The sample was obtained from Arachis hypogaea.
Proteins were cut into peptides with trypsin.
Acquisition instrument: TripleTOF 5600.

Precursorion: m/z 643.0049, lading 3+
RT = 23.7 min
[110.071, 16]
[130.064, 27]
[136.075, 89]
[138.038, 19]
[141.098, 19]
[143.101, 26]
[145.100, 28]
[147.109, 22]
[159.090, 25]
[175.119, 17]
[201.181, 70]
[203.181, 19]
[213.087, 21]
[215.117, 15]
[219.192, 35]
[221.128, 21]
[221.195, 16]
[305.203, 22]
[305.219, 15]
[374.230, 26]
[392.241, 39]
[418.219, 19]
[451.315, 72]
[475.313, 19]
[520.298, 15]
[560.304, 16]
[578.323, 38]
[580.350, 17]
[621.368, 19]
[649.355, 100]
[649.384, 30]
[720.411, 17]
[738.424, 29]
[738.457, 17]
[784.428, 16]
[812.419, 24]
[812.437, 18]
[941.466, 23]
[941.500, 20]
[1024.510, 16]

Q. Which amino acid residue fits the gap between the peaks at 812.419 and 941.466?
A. Taking the difference yields 129.047, in agreement with glutamate (E), residue mass 129.043.

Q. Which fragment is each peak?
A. Imm-Y = 136.075, Imm-W = 159.090, b1 = 392.241, y1 = 451.315, b2-H2O = 560.304, b2 = 578.323, y2 = 580.350, a3 = 621.368, b3 = 649.355, y4-H2O = 720.411, y4 = 738.424, a4 = 784.428, b4 = 812.419, b5 = 941.466, b6-H2O = 1024.510

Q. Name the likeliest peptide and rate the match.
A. [+304.2054]-SWAYETFGTEK[+304.2054] [99%]